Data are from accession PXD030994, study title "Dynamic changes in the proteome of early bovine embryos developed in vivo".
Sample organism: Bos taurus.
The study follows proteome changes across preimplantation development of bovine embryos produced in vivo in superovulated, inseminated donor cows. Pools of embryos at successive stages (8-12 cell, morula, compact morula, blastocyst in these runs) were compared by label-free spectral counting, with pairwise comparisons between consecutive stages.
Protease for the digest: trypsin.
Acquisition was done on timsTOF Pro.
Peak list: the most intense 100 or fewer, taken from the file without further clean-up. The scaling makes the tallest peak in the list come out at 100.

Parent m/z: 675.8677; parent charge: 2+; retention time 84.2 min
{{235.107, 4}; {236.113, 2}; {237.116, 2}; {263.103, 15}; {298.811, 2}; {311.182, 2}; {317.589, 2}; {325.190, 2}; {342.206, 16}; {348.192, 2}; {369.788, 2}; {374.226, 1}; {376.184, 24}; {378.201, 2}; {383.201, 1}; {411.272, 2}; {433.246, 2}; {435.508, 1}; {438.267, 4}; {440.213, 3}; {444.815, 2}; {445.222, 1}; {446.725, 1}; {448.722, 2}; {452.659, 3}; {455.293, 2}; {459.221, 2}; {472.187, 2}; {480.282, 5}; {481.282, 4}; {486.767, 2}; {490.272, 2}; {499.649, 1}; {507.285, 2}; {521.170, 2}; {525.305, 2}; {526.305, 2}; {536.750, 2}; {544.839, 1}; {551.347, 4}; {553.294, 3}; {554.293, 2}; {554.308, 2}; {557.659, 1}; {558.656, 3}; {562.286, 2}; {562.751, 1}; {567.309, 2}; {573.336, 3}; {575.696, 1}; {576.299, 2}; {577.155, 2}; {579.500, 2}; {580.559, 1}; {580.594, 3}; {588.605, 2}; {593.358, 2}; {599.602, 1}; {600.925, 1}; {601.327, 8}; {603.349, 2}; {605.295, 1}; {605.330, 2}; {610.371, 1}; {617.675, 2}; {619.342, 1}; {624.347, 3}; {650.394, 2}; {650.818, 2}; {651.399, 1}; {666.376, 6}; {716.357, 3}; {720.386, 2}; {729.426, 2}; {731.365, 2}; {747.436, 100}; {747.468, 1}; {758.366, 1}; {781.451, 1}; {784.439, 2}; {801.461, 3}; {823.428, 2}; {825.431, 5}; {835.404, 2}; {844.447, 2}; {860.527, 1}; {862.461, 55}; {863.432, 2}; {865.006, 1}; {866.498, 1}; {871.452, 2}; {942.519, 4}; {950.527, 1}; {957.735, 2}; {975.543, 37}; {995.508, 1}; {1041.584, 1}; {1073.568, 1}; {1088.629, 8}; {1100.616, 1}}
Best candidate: DFLIDPGIGLYK 0.99
Formula: C65H99N13O18
Calculated monoisotopic mass: 1349.7231 Da
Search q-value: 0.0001
Measured neutral mass: 1349.721 Da
Order taken from the database: D1-F2, G9-K12
Labelled peaks: 747.436 is y7 | 862.461 is y8 | 975.543 is y9 | 376.184 is b3 | 263.103 is b2 | 1088.629 is y10 | 601.327 is int PGIGLY | 480.282 is y4 | 438.267 is int PGIGL | 235.107 is a2 | 593.358 is y5 | 871.452 is b8 | 348.192 is a3 | 844.447 is y8-H2O | 650.394 is y6 | 758.366 is b7 | 374.226 is y7++ | 651.399 is y6 13C